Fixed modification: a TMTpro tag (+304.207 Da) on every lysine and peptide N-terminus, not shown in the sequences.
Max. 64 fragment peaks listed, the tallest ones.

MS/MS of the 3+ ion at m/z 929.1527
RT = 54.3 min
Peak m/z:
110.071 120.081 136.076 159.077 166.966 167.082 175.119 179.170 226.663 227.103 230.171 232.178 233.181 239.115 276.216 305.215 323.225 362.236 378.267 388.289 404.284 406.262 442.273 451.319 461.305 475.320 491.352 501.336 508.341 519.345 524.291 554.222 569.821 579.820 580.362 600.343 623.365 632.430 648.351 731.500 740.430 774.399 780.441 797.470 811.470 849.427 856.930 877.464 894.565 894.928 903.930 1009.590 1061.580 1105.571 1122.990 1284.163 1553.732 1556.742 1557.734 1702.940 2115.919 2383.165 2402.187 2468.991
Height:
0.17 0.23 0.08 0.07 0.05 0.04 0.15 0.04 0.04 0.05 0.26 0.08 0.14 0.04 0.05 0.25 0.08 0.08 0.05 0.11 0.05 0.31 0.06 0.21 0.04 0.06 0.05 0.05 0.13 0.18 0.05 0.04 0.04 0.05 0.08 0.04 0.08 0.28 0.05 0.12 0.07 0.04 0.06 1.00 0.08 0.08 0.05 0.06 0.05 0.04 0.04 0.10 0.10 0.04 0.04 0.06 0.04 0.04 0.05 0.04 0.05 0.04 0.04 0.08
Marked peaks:
- 451.319: y1
- 580.362: y2
- 406.262: b1
- 519.345: b2
- 632.430: b3
- 731.500: b4
- 894.565: b5
- 1009.590: b6
- 501.336: b2-H2O
- 378.267: a1
- 491.352: a2
- 136.076: immonium Y
- 305.215: cleaved tag
Possible peptides:
1. TLLVYDMNLREM[+15.9949]ENYEK, moderate
2. TLLVYDM[+15.9949]NLREMENYEK, very weak

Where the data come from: Origin (species): Homo sapiens. Conditions of this sample: strain: LNCaP; material: nuclear lysate. Enzyme: trypsin. MS2 spectra: HCD, acquired on Orbitrap Exploris 480.